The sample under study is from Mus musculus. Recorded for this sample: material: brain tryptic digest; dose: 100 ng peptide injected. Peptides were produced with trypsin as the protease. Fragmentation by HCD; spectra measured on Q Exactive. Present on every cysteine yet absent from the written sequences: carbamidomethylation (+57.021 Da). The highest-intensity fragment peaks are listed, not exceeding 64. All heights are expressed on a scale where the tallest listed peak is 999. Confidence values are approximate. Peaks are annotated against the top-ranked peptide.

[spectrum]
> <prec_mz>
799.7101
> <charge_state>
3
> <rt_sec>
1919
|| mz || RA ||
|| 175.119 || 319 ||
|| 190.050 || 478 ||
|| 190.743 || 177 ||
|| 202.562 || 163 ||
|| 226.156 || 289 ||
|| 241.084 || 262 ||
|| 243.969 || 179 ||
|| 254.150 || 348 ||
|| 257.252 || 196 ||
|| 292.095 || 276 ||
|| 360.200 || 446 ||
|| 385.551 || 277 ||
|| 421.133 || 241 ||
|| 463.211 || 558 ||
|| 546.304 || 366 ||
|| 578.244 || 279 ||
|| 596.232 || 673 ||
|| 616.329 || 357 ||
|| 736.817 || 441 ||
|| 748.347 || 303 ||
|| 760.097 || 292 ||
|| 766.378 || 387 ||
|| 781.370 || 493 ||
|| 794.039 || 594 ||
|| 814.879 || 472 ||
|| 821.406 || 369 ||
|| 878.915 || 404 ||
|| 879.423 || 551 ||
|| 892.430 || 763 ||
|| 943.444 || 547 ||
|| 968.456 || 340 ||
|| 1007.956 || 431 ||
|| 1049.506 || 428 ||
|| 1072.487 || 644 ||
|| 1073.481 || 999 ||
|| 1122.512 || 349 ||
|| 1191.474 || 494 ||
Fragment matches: {"175.119": "y1+", "226.156": "a3+", "254.150": "b3+", "463.211": "y4+", "578.244": "y5+", "596.232": "y10++", "736.817": "y13++", "748.347": "y19+++", "794.039": "parent-NH3+++", "814.879": "y14++", "878.915": "y15++", "879.423": "y15++ iso1", "943.444": "y16++", "1007.956": "y17++", "1072.487": "y18++", "1191.474": "y10+"}
Putative peptide: GPVEEEKRPLAPEEEEDAGCR
P(correct): 0.99
Mods: only the fixed ones
Elemental formula: C98H157N29O39S
Monoisotopic mass: 2396.0914 Da
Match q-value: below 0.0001
Protein: Protein FAM131B (Fam131b, Q3TY60)
Position in protein: 271-291
Measured neutral mass: 2396.108 Da